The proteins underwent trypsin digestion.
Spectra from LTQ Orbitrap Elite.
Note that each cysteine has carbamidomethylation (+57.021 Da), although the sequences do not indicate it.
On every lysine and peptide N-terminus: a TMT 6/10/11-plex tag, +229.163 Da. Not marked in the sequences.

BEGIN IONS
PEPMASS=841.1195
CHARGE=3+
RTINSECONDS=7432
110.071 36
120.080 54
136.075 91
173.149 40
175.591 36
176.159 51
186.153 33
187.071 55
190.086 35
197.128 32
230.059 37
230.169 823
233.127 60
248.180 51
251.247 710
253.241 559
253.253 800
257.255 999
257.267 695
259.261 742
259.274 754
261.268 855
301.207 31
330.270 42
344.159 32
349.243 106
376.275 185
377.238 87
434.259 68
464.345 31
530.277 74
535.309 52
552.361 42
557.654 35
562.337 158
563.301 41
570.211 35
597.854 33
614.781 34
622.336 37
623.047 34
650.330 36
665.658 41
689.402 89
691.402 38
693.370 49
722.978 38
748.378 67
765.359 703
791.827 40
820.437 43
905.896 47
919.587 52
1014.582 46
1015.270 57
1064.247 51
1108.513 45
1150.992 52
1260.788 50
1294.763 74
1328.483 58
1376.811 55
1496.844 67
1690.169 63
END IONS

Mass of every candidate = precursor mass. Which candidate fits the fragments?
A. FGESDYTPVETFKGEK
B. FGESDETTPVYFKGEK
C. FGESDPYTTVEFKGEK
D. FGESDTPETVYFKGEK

Candidate C.

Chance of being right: 99%
Annotation:
230.169 → intact tag
765.359 → b5
376.275 → y1
562.337 → y3
349.243 → a1
136.075 → imm Y
689.402 → y8-H2O^2
377.238 → b1
1294.763 → y7
434.259 → b2
1496.844 → y9
120.080 → imm F
919.587 → y4
535.309 → a3
1108.513 → b8-H2O
563.301 → b3
622.336 → a4
650.330 → b4